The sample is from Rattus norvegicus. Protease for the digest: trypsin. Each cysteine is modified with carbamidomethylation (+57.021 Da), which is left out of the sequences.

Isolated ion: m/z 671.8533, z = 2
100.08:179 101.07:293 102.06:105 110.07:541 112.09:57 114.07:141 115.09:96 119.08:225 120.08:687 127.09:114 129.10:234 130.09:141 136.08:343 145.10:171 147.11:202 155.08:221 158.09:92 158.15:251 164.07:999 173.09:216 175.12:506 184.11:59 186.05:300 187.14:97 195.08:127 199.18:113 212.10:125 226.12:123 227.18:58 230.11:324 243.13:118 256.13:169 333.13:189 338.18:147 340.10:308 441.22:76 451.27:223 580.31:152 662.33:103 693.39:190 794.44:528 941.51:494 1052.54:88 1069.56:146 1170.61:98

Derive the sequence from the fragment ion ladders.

The neutral mass of the precursor (m/z 671.8533, 2+) is 1341.692 Da.

y series read C-terminus first; origin at water plus a proton (19.018):
y1 175.12: +156.10 = R
y2 338.18: +163.06 = Y
y3 451.27: +113.09 = L/I
y4 580.31: +129.04 = E
y5 693.39: +113.08 = L/I
y6 794.44: +101.05 = T
y7 941.51: +147.07 = F
y8 1069.56: +128.05 = Q
y9 1170.61: +101.05 = T
Going from the last y ion to the whole peptide (MH+): 172.09 = a mass that would fit A + T

What the steps support is (172.09 Da)TQFTLELYR; they leave the rest open. L stands for leucine or isoleucine, which have the same mass.

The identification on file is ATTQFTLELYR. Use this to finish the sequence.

- AT: calculated 172.085, observed 172.09
Total: 1341.693 Da calculated, 1341.692 Da from the precursor.

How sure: confident, 99%
Explained peaks: 175.12 = y1 | 338.18 = y2 | 451.27 = y3 | 580.31 = y4 | 693.39 = y5 | 794.44 = y6 | 941.51 = y7 | 1069.56 = y8 | 1170.61 = y9 | 173.09 = b2 | 158.09 = y1-NH3 | 1052.54 = y8-NH3 | 155.08 = b2-H2O | 256.13 = b3-H2O | 145.10 = a2 | 212.10 = int(TQ-H2O) | 230.11 = int(TQ) | 243.13 = int(LE) | 101.07 = imm. Q | 102.06 = imm. E | 112.09 = imm. R-NH3 | 120.08 = imm. F | 136.08 = imm. Y